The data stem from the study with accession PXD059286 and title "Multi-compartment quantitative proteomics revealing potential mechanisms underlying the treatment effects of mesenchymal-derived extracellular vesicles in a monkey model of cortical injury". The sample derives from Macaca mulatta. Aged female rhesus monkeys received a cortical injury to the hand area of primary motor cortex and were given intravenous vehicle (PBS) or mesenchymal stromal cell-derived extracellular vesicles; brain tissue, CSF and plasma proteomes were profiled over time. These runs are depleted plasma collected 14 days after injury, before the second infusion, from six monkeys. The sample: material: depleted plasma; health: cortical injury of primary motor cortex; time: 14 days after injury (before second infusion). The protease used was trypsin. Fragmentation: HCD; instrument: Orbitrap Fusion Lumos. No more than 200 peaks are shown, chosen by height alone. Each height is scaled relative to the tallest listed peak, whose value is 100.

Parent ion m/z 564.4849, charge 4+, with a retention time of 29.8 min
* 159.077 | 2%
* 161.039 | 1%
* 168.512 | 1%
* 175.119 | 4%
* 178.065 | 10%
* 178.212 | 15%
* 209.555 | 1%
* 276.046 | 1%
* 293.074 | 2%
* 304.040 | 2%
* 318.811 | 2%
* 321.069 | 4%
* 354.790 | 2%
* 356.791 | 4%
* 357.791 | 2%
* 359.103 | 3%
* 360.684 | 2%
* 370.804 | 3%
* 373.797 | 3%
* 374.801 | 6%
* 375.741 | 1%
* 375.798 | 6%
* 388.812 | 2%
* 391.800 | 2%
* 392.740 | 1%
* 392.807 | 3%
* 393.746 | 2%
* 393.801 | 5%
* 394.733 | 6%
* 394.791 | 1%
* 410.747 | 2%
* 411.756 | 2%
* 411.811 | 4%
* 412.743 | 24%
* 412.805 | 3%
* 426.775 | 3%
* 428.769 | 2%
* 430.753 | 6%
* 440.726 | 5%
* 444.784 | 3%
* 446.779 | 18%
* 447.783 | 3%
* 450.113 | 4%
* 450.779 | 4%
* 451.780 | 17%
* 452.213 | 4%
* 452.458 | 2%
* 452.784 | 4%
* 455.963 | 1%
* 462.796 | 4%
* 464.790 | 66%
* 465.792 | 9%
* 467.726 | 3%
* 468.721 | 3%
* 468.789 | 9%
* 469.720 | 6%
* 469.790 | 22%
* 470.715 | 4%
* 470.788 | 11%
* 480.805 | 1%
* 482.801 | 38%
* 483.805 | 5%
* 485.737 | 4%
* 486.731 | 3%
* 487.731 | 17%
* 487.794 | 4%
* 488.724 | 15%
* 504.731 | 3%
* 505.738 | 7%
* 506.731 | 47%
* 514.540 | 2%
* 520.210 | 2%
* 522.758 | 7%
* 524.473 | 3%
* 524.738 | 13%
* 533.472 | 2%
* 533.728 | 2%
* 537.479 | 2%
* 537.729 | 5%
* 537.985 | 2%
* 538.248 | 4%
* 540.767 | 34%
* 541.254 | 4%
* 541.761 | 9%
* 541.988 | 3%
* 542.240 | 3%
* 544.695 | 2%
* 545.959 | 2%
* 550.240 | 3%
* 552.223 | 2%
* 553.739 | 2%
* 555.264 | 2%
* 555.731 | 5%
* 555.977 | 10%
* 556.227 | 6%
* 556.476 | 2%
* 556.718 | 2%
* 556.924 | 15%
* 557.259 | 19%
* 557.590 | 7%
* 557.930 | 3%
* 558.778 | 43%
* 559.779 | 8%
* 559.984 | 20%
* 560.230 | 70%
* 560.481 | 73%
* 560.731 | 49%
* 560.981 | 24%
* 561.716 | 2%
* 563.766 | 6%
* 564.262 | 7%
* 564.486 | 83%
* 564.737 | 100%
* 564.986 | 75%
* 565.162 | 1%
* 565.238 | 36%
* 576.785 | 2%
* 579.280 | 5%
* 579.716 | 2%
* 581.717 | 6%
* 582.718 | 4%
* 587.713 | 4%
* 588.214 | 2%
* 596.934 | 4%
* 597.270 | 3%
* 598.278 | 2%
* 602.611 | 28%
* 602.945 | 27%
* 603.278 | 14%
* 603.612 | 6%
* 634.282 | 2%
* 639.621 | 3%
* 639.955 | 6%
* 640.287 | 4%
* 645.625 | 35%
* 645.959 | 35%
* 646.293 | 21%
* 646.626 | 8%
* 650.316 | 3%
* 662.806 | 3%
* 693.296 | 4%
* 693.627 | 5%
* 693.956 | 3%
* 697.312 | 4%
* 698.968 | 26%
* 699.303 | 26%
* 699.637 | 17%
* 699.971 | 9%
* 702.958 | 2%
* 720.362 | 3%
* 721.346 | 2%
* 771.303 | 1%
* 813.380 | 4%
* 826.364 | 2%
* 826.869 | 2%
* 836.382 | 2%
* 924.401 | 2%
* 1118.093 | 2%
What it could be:
* C[+57.0215]C[+57.0215]EHGMRENPMRFSC[+57.0215]QR (0.99)
Modified residues: carbamidomethylation on C1, carbamidomethylation on C2 and carbamidomethylation on C15; Calculated mass: 2253.9071 Da; Error: +1.5 ppm; Intensity explained: 54%; Bond coverage: 9 of 16; Stretches of unproven order: G5-R7, E8-N9, P10-R12, S14-Q16
Peak annotations:
175.119,y1
293.074,a2
321.069,b2
450.113,b3
452.213,y14⁴⁺
520.210,b12³⁺
541.254,y8²⁺
550.240,y4
556.924,y13³⁺
557.259,y13³⁺ isotope
557.590,y13³⁺ 2nd isotope
559.984,parent-H2O⁴⁺
560.230,parent-NH3⁴⁺
560.481,parent-NH3⁴⁺ isotope
560.731,parent-NH3⁴⁺ 2nd isotope
560.981,parent-NH3⁴⁺ 3rd isotope
564.486,parent⁴⁺
564.737,parent⁴⁺ isotope
564.986,parent⁴⁺ 2nd isotope
565.238,parent⁴⁺ 3rd isotope
587.713,b9²⁺
588.214,b9²⁺ isotope
602.611,y14³⁺
602.945,y14³⁺ isotope
603.278,y14³⁺ 2nd isotope
603.612,y14³⁺ 3rd isotope
645.625,y15³⁺
645.959,y15³⁺ isotope
646.293,y15³⁺ 2nd isotope
646.626,y15³⁺ 3rd isotope
662.806,y10²⁺
697.312,y5
698.968,y16³⁺
699.303,y16³⁺ isotope
699.637,y16³⁺ 2nd isotope
699.971,y16³⁺ 3rd isotope
771.303,b12-NH3²⁺
826.364,y13-NH3²⁺
826.869,y13-NH3²⁺ isotope
836.382,y6-NH3